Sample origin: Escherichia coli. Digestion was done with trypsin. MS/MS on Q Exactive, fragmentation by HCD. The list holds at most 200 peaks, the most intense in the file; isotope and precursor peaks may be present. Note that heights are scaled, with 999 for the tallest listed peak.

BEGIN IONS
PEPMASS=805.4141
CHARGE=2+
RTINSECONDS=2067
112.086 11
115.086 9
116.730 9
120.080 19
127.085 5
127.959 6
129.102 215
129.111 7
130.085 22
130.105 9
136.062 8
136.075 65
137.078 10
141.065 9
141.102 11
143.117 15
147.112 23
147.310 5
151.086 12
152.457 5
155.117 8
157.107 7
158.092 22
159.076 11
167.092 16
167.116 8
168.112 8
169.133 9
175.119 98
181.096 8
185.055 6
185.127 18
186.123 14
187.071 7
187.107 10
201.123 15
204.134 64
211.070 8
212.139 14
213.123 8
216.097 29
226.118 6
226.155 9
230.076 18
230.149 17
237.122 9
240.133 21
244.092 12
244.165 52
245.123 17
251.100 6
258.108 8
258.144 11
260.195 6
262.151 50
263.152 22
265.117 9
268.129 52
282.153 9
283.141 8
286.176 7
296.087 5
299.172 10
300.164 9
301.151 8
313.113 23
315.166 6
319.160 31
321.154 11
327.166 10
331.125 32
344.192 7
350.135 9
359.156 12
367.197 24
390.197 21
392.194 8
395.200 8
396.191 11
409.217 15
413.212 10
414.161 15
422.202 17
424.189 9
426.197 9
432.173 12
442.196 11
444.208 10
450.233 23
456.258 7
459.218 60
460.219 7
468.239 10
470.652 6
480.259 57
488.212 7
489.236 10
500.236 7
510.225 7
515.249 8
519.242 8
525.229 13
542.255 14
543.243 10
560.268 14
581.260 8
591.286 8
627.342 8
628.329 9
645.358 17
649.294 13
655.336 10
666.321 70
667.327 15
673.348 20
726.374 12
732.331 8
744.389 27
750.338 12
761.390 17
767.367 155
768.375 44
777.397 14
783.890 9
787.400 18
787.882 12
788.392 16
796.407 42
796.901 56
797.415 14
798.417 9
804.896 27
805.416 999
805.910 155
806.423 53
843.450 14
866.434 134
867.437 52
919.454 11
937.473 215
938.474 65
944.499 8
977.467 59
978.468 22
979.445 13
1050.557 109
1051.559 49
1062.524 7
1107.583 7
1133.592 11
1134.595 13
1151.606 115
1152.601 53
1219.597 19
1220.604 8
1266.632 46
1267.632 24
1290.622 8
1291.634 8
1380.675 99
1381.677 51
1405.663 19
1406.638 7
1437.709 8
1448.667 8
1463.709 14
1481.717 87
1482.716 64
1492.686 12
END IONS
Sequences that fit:
- KTNDTLAVTGEAFSR (prob. 99%)
Modifications: none; Elemental formula: C68H112N20O25; Calculated mass: 1608.8107 Da; Precursor error: +1.8 ppm; Explained intensity: 67%; Bonds covered: 13 of 14; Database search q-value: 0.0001; From protein: L-cystine-binding protein TcyJ (tcyJ, P0AEM9); Location: 207-221; Neutral mass: 1608.814 Da; Order not fixed by the main ion series: G10-E11
Interpreted peaks:
- immonium R-NH3, 112.086
- immonium F, 120.080
- internal TG-H2O, 141.065
- y1-H2O, 157.107
- y1-NH3, 158.092
- internal TG, 159.076
- y1, 175.119
- internal LA, 185.127
- internal GE, 187.071
- internal VT, 201.123
- b2-H2O, 212.139
- b2-NH3, 213.123
- internal TN, 216.097
- internal ND, 230.076
- b2, 230.149
- internal VTG-H2O, 240.133
- y2-NH3, 245.123
- internal GEA, 258.108
- internal VTG, 258.144
- y2, 262.151
- y2 13C, 263.152
- internal TLA, 286.176
- internal TND-H2O, 313.113
- b3-NH3, 327.166
- internal TND, 331.125
- b3, 344.192
- internal TGEA, 359.156
- y3-NH3, 392.194
- y3, 409.217
- internal TNDT, 432.173
- b4-NH3, 442.196
- internal NDTL, 444.208
- b4, 459.218
- b4 13C, 460.219
- y4, 480.259
- b5-H2O, 542.255
- b5-NH3, 543.243
- b5, 560.268
- y5-H2O, 591.286
- a6, 645.358
- y6-NH3, 649.294
- b6-H2O, 655.336
- y6, 666.321
- y6 13C, 667.327
- b6, 673.348
- b7-H2O, 726.374
- b7, 744.389
- y7-NH3, 750.338
- y7, 767.367
- y7 13C, 768.375
- p-H2O^2+, 796.407
- p-NH3^2+, 796.901
- p^2+, 805.416
- b8, 843.450
- y8, 866.434
- y8 13C, 867.437
- y9-H2O, 919.454
- y9, 937.473
- y9 13C, 938.474
- b9, 944.499
- y10, 1050.557
- y10 13C, 1051.559
- y11-H2O, 1133.592
- y11-H2O 13C, 1134.595
- y11, 1151.606
- y11 13C, 1152.601
- y12, 1266.632
- y12 13C, 1267.632
- y13, 1380.675
- y13 13C, 1381.677
- y14-H2O, 1463.709
- y14, 1481.717
- y14 13C, 1482.716